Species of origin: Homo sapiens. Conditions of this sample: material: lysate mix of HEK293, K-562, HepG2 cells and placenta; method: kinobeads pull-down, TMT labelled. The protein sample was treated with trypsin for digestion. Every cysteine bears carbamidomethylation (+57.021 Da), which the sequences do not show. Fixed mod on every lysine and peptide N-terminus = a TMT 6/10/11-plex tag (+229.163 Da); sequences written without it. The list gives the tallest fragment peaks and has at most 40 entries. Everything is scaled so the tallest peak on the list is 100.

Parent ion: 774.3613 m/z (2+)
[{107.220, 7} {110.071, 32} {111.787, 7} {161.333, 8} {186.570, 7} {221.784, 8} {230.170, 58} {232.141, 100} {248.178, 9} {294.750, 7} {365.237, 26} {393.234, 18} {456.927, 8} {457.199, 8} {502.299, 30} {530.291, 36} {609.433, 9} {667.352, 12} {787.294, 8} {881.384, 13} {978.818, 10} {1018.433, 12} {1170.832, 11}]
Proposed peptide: YHHQEYNDGR (tentative, 60%); anything else (tentative, 40%)
Neutral mass: 1546.708 Da
Assigned peaks: {"y2 +GR": 232.14, "y7": 881.38, "y8 +H": 1018.43, "b1 +Y": 393.23, "b2 +H": 530.29, "b3 +H": 667.35, "a1": 365.24, "a2": 502.30, "immonium H": 110.07, "intact tag": 230.17}